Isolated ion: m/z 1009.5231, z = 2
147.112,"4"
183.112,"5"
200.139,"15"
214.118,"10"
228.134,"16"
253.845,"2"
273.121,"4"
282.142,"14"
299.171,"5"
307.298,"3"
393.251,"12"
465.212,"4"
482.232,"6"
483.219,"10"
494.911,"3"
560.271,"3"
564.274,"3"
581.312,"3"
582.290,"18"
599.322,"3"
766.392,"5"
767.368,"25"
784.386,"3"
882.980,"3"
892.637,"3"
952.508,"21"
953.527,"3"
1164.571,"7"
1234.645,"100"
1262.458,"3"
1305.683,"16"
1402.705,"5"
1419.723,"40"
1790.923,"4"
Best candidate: QVASNVNAPANPYADIFVK
Reliability: fairly high
Calculated monoisotopic mass: 2017.0269 Da | Backbone bonds with an ion: 8 of 18 | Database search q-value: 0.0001 | Protein: Phasin domain-containing protein (NVIE_001320, A0A060HG24) | Measured neutral mass: 2017.032 Da | Order taken from the database: Q1-V2, S4-V6, P9-N11, P12-I16, F17-V18
Peak labels: y11 = 1234.645, y13 = 1419.723, b8-17 = 767.368, y8 = 952.508, b6-17 = 582.290, y12 = 1305.683, b2 = 228.134, a2 = 200.139, b3-17 = 282.142, y3 = 393.251, int(NV) = 214.118, b5-17 = 483.219, b5-18 = 482.232, y13-17 = 1402.705, b3 = 299.171, y1 = 147.112, int(ASN) = 273.121, int(PYADI) = 560.271, b8 = 784.386

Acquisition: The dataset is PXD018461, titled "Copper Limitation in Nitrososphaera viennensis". organism=Nitrososphaera viennensis EN76. Conditions of this sample: strain: EN76; material: cells; treatment: copper limitation (TETA chelator); time: 13 days; extract: TRIzol protein extract. Digestion of the proteins employed trypsin. Instrument for these spectra: Q Exactive Plus. Processing: isotope clusters collapsed and converted to charge 1; other peaks left as measured.